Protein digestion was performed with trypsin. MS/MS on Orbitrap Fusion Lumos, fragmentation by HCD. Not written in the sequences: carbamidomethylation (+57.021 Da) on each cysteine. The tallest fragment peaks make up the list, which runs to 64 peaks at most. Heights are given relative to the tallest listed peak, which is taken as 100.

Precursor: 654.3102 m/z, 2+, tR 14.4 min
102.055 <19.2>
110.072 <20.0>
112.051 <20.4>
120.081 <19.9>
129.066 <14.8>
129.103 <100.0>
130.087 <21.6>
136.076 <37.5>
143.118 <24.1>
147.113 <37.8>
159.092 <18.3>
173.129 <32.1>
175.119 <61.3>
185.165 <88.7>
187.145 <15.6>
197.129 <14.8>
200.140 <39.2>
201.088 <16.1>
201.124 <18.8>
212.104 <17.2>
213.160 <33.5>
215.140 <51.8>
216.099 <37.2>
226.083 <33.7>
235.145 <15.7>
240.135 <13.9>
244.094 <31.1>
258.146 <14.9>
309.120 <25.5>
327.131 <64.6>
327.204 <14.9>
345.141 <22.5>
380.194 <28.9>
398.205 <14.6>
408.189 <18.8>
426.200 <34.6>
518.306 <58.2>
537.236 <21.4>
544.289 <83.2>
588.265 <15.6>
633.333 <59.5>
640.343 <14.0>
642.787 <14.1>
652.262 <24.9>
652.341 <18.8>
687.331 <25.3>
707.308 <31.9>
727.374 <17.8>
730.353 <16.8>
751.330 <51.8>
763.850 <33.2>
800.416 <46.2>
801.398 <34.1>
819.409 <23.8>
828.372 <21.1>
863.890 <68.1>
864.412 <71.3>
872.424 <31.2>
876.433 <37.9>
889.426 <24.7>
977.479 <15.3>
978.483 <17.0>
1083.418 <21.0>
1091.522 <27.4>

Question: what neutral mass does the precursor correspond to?
Take the m/z, subtract 1.00728, multiply what remains by 2, and you get 1306.606 Da.

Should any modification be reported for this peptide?
Yes. Mods: oxidation on M9.

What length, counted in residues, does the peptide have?
The peptide is 12 residues long.

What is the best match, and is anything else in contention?
ENTVIVDGM(+15.99)GEK
Confidence in the match: near certain

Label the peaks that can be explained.
102.055 a1 | 129.103 y1-H2O | 130.087 y1-NH3 | 147.113 y1 | 216.099 a2 | 226.083 b2-H2O | 244.094 b2 | 258.146 y2-H2O | 327.131 b3-H2O | 345.141 b3 | 426.200 b4-H2O | 537.236 y5 | 588.265 y6-CH4SO | 652.262 y6 | 687.331 y7-CH4SO | 751.330 y7 | 800.416 y8-CH4SO | 864.412 y8